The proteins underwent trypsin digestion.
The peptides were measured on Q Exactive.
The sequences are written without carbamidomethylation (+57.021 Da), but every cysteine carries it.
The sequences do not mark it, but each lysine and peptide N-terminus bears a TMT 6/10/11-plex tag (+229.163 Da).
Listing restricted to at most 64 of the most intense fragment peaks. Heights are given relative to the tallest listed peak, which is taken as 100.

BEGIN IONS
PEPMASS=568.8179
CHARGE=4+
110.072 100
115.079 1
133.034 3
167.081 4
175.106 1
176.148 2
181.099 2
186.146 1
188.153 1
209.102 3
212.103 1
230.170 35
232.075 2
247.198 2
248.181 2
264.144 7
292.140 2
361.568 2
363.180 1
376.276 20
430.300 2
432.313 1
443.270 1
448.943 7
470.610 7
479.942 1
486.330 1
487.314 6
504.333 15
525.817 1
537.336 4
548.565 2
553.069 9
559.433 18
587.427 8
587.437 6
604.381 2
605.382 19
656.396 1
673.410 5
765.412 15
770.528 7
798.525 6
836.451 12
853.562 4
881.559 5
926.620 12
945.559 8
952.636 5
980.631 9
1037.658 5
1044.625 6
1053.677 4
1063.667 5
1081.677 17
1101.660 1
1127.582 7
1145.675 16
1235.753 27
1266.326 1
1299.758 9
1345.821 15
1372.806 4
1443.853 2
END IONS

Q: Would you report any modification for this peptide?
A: Yes. Modification list: oxidation on M4.

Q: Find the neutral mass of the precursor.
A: 2271.242 Da; that is (m/z − 1.00728) times 4.

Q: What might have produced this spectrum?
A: KPNM[+15.9949]VTPGHACTQK, firm, 98%

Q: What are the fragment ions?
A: 376.276 = y1, 504.333 = y2, 605.382 = y3, 765.412 = y4, 836.451 = y5, 1127.582 = y8, 587.427 = b1, 798.525 = b3, 945.559 = b4, 1044.625 = b5, 1145.675 = b6, 1299.758 = b8, 881.559 = b4-CH4SO, 980.631 = b5-CH4SO, 1081.677 = b6-CH4SO, 1235.753 = b8-CH4SO, 1372.806 = b9-CH4SO, 1443.853 = b10-CH4SO, 559.433 = a1, 770.528 = a3, 209.102 = int HA, 212.103 = int PN, 232.075 = int AC, 292.140 = int PGH, 363.180 = int PGHA, 110.072 = Imm-H, 230.170 = tag ion

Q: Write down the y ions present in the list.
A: y1, y2, y3, y4, y5 and y8.

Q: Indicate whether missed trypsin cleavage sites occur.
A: None were missed.

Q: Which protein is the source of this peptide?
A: Fructose-bisphosphate aldolase A (ALDOA, P04075), residues 230 to 243.

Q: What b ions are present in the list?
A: b1, b3, b4, b5, b6 and b8.